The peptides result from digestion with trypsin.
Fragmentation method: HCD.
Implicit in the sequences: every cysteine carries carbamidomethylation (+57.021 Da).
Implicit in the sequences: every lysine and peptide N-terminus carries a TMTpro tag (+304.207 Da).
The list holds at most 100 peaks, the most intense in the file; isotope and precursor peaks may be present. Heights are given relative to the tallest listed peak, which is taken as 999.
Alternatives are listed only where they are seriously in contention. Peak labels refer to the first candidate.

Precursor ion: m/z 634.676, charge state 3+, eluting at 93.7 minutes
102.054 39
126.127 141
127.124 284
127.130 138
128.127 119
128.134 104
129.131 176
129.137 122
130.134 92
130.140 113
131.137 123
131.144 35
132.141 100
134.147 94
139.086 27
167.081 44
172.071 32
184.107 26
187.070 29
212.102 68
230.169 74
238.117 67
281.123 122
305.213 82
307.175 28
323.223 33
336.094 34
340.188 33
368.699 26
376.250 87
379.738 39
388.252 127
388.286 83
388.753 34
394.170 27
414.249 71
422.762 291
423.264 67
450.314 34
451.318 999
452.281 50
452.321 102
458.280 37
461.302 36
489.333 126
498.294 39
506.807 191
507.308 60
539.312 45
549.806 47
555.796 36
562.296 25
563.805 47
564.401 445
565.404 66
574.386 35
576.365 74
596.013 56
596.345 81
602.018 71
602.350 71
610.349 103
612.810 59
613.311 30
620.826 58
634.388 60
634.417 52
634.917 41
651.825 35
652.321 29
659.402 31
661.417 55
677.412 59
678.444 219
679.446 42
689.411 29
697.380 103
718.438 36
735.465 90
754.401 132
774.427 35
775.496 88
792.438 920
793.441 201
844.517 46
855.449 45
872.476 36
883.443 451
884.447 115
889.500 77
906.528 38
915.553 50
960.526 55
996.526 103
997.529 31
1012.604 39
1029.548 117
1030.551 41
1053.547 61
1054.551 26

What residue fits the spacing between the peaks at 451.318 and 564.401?
The residue matching the gap of 113.083 is leucine or isoleucine (L/I), residue mass 113.084.

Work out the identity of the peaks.
451.32 is y1 +K; 564.40 is y2 +L; 678.44 is y3 +N; 775.50 is y4 +P; 388.25 is y4 2+; 555.80 is y7 2+ +PAS[Phospho]; 376.25 is b1 +A; 489.33 is b2 +L; 576.37 is b3 +S; 677.41 is b4 +T; 792.44 is b5 +D; 960.53 is b7 +PA; 661.42 is y3-NH3; 379.74 is y4-NH3 2+; 844.52 is y5-H3PO4; 422.76 is y5-H3PO4 2+; 915.55 is y6-H3PO4; 458.28 is y6-H3PO4 2+; 1012.60 is y7-H3PO4; 506.81 is y7-H3PO4 2+; 659.40 is b4-H2O; 774.43 is b5-H2O; 1029.55 is b8-H3PO4; 602.02 is parent-H3PO4 3+; 184.11 is PN-CO internal; 212.10 is PN internal; 336.09 is PAS[Phospho] internal; 305.21 is tag ion; 126.13 is reporter ion; 127.12 is reporter ion; 127.13 is reporter ion; 128.13 is reporter ion; 128.13 is reporter ion; 129.13 is reporter ion; 129.14 is reporter ion; 130.13 is reporter ion; 130.14 is reporter ion; 131.14 is reporter ion; 131.14 is reporter ion; 132.14 is reporter ion; 134.15 is reporter ion; 388.75 is y4 2+ M+1; 423.26 is y5-H3PO4 2+ M+1; 452.32 is y1 M+1; 507.31 is y7-H3PO4 2+ M+1; 565.40 is y2 M+1; 602.35 is parent-H3PO4 3+ M+1; 679.45 is y3 M+1; 793.44 is b5 M+1; 1030.55 is b8-H3PO4 M+1

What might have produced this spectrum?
{"ALSTDPAS[Phospho]PNLK": 0.99}

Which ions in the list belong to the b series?
b1, b2, b3, b4, b5 and b7.

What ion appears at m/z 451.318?
The peak at m/z 451.318 is y1: the last residue (K), charge 1+.

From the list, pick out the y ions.
y1, y2, y3, y4 and y7.